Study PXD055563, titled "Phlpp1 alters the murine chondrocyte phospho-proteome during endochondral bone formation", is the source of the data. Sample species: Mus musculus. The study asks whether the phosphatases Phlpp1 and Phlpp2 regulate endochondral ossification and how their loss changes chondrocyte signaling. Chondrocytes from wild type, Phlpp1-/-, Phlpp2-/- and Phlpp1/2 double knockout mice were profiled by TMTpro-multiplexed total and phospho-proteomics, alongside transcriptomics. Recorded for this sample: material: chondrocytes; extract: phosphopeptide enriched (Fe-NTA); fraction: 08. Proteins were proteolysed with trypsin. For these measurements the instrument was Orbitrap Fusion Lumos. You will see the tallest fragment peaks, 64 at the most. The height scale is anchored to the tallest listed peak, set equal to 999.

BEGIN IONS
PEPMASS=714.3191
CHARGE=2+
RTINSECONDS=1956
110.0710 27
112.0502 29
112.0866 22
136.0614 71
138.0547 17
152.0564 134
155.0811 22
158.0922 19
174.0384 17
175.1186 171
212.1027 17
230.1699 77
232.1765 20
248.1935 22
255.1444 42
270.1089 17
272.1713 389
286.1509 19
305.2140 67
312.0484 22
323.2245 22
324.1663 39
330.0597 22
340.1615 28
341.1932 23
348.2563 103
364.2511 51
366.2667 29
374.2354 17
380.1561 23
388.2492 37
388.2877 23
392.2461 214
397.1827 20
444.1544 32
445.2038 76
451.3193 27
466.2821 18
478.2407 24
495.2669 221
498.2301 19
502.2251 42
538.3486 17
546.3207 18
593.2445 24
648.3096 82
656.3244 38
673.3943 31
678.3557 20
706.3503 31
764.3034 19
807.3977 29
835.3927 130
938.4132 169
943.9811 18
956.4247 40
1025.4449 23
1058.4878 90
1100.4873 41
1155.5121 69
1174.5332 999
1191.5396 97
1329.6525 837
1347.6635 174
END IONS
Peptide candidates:
1. [TMTpro]-SPGC[Carbamidomethyl]EPGS[Phospho]PR (99%)
Mods: a TMTpro tag on the N-terminus, carbamidomethylation on C4 and phosphorylation on S8
Monoisotopic mass: 1426.6237 Da
Precursor error: -0.0 ppm
Explained intensity: 33%
Bonds covered: 6 of 9
Ions assigned: imm(R-NH3) 112.0866, y1-NH3 158.0922, y1 175.1186, y2-NH3 255.1444, y2 272.1713, intact tag 305.2140, y3-H3PO4 341.1932, a1 364.2511, b1 392.2461, internal PGC[Carbamidomethyl]E 444.1544, y5-H3PO4 495.2669, b3 546.3207, y5 593.2445, a4 678.3557, b4 706.3503, a5 807.3977, b5 835.3927, y9-H3PO4 938.4132, b8-H3PO4 1058.4878